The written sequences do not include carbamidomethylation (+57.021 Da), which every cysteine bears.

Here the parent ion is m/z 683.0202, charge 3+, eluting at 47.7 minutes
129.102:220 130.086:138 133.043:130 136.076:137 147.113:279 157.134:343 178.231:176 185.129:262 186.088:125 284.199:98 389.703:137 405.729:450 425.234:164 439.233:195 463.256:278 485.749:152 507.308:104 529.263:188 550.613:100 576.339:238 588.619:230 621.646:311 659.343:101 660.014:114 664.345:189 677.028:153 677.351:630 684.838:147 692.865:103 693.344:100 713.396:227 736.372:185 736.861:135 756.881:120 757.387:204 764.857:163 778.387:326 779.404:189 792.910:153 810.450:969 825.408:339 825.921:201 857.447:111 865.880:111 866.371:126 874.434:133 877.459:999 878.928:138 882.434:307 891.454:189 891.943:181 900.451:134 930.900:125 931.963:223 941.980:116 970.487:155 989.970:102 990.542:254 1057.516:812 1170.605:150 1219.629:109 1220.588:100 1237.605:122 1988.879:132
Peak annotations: 877.459 [b8]; 810.450 [y8]; 1057.516 [y10]; 677.351 [p-NH3(3+)]; 405.729 [y8(2+)]; 157.134 [a2]; 825.408 [y15(2+)]; 778.387 [b7]; 621.646 [y17(3+)]; 882.434 [y16(2+)]; 147.113 [y1]; 463.256 [y5]; 185.129 [b2]; 990.542 [b9]; 576.339 [y6]; 713.396 [y7]; 931.963 [y17(2+)]; 129.102 [y1-H2O]; 757.387 [y14(2+) M+1]; 439.233 [b8(2+)]; 664.345 [b6]; 891.454 [b17-H2O(2+)]; 529.263 [y10(2+)]; 736.372 [b13(2+)]; 891.943 [b17-NH3(2+)]; 970.487 [y9]; 792.910 [b14(2+)]; 677.028 [p-H2O(3+)]; 485.749 [y9(2+)]; 1170.605 [y11]; 130.086 [y1-NH3]; 389.703 [b7(2+)]; 900.451 [b17(2+)]; 133.043 [immonium C(cam)]; 1237.605 [b11]; 756.881 [y14(2+)]; 941.980 [b18-H2O(2+)]; 659.343 [y18(3+)]; 1220.588 [b11-NH3]; 284.199 [b3]
Interpretation: ALVNHENVISCPHLGASTK (prob. 99%)
Modifications: only the fixed ones
Elemental formula: C87H143N27O28S
Monoisotopic mass: 2046.0317 Da
Intensity explained: 77%
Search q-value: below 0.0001
Measured neutral mass: 2046.039 Da

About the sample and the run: Enzyme: trypsin. Fragmentation was carried out by HCD, with Orbitrap Fusion Lumos as the instrument.